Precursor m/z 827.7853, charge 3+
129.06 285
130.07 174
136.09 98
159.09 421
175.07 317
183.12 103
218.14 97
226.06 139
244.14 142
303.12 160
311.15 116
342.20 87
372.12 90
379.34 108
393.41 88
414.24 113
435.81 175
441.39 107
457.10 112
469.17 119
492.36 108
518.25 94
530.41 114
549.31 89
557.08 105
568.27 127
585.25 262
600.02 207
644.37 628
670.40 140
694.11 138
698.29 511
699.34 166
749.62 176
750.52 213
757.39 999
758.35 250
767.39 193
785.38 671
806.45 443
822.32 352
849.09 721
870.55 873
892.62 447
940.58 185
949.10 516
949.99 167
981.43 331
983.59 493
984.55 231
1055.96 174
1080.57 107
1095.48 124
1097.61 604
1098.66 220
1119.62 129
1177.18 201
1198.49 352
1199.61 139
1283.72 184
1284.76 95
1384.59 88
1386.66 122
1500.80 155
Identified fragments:
ion	m/z
y10	870.55
y10++	435.81
y12 +LN	1097.61
y12++	549.31
y18++	849.09
b7	785.38
b7++	393.41
b13	1384.59
b14++ +L	749.62
b15++ +N	806.45
b19++	983.59
y1-H2O	129.06
y3-NH3	244.14
y12-NH3	1080.57
b7-H2O	767.39
y12 isotope	1098.66
Candidates, best first:
#1 EILSDINGIM(ox)KPGLNAILGPTGGGK - 0.85
#2 none of these - 0.15
PTMs: oxidation on M10
Chemical formula: C108H185N29O35S
Intensity explained: 34%
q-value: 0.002
Neutral mass: 2480.334 Da

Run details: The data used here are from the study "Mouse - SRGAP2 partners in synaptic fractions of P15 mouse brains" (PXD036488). Species of origin: Mus musculus. Sample conditions: strain: Swiss; material: brain synaptic membrane fraction; time: postnatal day 15; extract: co-immunoprecipitation, on-bead tryptic digest. Proteins were proteolysed with trypsin. Which instrument and fragmentation? Orbitrap Fusion and HCD. Fragment masses are of low resolution, good to about 0.5 m/z.